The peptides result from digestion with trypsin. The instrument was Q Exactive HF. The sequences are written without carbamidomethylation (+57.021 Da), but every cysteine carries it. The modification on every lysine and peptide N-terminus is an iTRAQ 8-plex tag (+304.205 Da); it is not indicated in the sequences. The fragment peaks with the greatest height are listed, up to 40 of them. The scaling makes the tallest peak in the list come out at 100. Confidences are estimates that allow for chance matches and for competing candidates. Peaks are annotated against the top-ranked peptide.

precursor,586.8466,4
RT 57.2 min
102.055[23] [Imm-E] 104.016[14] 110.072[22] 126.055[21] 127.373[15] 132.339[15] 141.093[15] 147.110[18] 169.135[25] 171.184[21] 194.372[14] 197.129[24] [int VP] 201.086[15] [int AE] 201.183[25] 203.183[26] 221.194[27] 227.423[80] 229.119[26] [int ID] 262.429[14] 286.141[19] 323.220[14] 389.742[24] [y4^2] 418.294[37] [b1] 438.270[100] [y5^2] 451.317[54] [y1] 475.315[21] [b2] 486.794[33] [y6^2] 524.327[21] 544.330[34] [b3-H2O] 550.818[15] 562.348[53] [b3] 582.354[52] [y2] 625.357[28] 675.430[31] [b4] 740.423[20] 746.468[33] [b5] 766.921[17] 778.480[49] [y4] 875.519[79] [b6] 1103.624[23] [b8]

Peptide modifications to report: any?
No modification to report.

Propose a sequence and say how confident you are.
LGSIAEIDLGVPPPVMK (99%)

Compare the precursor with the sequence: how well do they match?
The m/z should be 586.8497 in theory, so the error is -5.3 ppm.

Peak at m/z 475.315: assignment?
The ion observed at m/z 475.315 is b2. It represents the first 2 residues (LG), charge 1+.

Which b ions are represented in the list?
b1, b2, b3, b4, b5, b6 and b8.